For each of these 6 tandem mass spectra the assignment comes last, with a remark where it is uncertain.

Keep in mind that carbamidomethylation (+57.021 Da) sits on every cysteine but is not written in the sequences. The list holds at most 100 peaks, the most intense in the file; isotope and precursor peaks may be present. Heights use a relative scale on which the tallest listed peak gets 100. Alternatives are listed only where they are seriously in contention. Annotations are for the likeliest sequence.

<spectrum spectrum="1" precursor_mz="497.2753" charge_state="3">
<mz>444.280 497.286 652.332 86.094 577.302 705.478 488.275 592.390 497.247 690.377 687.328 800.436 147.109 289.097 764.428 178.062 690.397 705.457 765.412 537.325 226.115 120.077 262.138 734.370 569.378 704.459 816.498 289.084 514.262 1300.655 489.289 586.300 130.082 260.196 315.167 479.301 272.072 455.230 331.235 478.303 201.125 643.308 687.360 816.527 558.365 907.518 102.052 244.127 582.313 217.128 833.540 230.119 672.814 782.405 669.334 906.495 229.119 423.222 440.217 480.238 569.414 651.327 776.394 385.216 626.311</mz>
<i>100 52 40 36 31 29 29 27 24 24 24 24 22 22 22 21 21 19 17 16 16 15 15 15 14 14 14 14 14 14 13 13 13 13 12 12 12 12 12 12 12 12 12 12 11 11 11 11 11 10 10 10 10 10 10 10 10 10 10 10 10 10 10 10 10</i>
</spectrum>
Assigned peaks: y2 +DK (262.138), y5 +MLA (577.302), y6 +I (690.377), b3 +RDI (385.216), b5 +SN (586.300), b6 +T (687.328), b7 +L (800.436), y2-H2O (244.127), y3-H2O (315.167), b4-NH3 (455.230), b6-H2O (669.334), b7-H2O (782.405), b9-NH3^2 (514.262), imm L/I (86.094)
Top candidate: RDISNTLIMLADK (0.90)
Calculated monoisotopic mass: 1488.7970 Da | Precursor error: +4.7 ppm | Cleavages seen: 6 of 12 | From protein: Metastasis-associated protein MTA3 (MTA3, Q9BTC8) | Order not shown by the fragments: R1-I3, S4-N5, M9-A11, D12-K13

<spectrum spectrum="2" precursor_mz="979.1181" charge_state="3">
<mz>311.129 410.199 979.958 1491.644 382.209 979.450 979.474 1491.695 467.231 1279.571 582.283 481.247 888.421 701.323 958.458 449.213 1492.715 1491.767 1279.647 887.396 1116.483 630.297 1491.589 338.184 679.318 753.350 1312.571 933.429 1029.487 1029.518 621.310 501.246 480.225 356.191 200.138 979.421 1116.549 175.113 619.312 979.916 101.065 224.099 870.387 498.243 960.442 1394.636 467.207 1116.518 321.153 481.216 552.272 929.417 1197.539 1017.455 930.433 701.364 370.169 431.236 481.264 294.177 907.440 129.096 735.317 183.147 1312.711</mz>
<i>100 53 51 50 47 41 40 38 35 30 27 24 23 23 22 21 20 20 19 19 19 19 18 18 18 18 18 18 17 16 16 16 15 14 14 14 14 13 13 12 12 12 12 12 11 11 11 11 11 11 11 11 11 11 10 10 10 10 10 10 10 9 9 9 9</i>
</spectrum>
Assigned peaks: y2 +YR (338.184), y3 +Y (501.246), y4 +E (630.297), y5 +A (701.323), y6 +W (887.396), y7 +A (958.458), y8 +A (1029.487), y9 +S (1116.518), y10 +Y (1279.571), y12 +PD (1491.644), b3 +[-17.0265]-QAQ (311.129), b4 +V (410.199), b5 +A (481.247), b6 +T (582.283), b9 +GGG (753.350), b11 +PG (907.440), y2-NH3 (321.153), y6-NH3 (870.387), b7-H2O (621.310), b12-H2O (960.442), a4 (382.209), internal PGSQ (370.169)
Top candidate: [-17.0265]-QAQVATGGGPGAPPGSQPDYSAAWAEYYR (0.99)
Calculated monoisotopic mass: 2934.3209 Da | Precursor error: +3.9 ppm | Cleavages seen: 16 of 28 | From protein: Far upstream element-binding protein 2 (KHSRP, Q92945) | Order not shown by the fragments: Q1-Q3, P10-G11, A12-Q17, P18-D19, Y28-R29

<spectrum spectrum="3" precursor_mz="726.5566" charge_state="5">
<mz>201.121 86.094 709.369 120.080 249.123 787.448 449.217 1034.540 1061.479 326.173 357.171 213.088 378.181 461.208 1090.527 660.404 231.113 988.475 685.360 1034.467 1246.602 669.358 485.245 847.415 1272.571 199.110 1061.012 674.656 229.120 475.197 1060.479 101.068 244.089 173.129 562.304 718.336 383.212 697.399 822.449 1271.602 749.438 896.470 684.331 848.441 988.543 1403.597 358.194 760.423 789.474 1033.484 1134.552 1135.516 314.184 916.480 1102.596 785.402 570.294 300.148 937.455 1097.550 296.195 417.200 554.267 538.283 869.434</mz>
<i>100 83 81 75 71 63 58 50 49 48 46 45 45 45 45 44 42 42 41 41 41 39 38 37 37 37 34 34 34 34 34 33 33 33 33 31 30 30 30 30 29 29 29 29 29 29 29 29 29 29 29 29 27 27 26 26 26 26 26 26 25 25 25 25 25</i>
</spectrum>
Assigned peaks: y3 +CAK (378.181), y4 +A (449.217), y5 +L (562.304), y6 +F (709.369), y7 +I (822.449), y9 +PD (1034.540), y11 +PD (1246.602), y2-NH3 (201.121), b9-H2O (1090.527), a2 (249.123), imm L/I (86.094), imm F (120.080)
Top candidate: EFFSLFSHIVLGDDPEVQHGKPDPDIFLACAK (0.60)

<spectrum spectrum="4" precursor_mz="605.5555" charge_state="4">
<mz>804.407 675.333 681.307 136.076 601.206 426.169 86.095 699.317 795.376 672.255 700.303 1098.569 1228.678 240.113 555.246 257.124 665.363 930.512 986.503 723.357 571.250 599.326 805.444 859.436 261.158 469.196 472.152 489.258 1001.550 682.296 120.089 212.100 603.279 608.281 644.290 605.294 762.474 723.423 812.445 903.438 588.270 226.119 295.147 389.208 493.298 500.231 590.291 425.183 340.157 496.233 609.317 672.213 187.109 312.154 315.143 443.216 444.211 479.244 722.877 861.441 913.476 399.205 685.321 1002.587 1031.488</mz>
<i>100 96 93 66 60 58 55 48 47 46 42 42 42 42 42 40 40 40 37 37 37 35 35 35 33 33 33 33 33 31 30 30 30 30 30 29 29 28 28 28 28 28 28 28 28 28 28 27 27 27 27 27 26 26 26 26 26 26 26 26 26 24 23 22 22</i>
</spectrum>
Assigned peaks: y2 +NK (261.158), y7 (930.512), y8 +A (1001.550), y10 +LN (1228.678), y11^2 +T (665.363), y12^2 +D (722.877), y13^2 +Y (804.407), b2 +QQ (257.124), b5 +WQQ (699.317), y7-NH3 (913.476), y9-NH3 (1098.569), b3-NH3 (426.169), b5-H2O (681.307), b5-NH3 (682.296), b6-NH3 (795.376), imm L/I (86.095), imm Y (136.076)
Top candidate: QQWQQLYDTLNAWKQNLNK (0.99)
Calculated monoisotopic mass: 2418.2080 Da | Precursor error: -6.3 ppm | Cleavages seen: 9 of 18 | From protein: Eukaryotic translation initiation factor 3 subunit M (EIF3M, Q7L2H7) | Order not shown by the fragments: W3-Q5, L10-N11, W13-L17, N18-K19

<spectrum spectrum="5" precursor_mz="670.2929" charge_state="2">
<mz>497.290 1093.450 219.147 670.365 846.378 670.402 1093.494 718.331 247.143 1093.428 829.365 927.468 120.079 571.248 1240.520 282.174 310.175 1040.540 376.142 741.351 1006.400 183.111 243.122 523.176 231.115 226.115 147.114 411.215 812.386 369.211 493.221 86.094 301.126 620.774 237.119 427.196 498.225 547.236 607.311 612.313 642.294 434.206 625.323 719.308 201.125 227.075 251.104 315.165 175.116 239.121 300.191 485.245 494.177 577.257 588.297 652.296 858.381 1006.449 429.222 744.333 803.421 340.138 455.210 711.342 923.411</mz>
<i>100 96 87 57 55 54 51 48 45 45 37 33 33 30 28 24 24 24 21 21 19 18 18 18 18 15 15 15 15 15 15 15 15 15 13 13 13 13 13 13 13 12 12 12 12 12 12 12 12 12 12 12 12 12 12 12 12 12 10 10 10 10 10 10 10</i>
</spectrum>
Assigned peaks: y1 +K (147.114), y2 +Y (310.175), y4 +CT (571.248), y5 +F (718.331), y6 +Q (846.378), y7 +C (1006.400), y8 +S (1093.450), y8^2 (547.236), y9 +F (1240.520), b2 +VF (247.143), y6-NH3 (829.365), a2 (219.147), imm F (120.079)
Top candidate: VFSCQFCTYK (0.99)
Calculated monoisotopic mass: 1338.5737 Da | Precursor error: -1.8 ppm | Cleavages seen: 8 of 9 | From protein: Zinc finger protein 462 (ZNF462, Q96JM2) | Order not shown by the fragments: C7-T8

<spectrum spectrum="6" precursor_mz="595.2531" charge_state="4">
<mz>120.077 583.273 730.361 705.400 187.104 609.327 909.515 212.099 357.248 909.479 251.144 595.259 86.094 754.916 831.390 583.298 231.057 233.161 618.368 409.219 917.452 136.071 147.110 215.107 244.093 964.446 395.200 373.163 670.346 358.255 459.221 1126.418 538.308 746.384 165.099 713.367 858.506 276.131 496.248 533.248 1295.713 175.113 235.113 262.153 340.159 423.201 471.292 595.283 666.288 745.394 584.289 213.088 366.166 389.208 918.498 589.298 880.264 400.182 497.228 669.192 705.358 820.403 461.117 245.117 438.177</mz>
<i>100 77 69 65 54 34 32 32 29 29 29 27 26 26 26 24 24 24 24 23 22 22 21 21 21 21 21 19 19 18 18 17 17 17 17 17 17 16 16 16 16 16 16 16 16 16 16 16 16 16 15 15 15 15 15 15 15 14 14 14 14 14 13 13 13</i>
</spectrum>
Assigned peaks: y1 +K (147.110), y3 +PL (357.248), y4 +N (471.292), y5 +F (618.368), y6 +S (705.400), y8 +GF (909.479), b2 +DV (215.107), parent^4 (595.259), imm L/I (86.094)
Top candidate: DVPNPNQDDDDDEGFSFNPLK (0.90)
Calculated monoisotopic mass: 2376.9982 Da | Precursor error: -6.3 ppm | Cleavages seen: 7 of 20 | From protein: Nuclear cap-binding protein subunit 1 (NCBP1, Q09161) | Order not shown by the fragments: D1-V2, P3-E13, G14-F15, P19-L20

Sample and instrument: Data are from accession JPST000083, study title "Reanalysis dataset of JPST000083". Taxon: Homo sapiens. Deep proteome profiling of a human induced pluripotent stem cell line by single-shot LC-MS/MS on a two-meter monolithic silica C18 capillary column without prefractionation. there are no experimental groups. Enzyme: trypsin. The peptides were measured on TripleTOF 5600.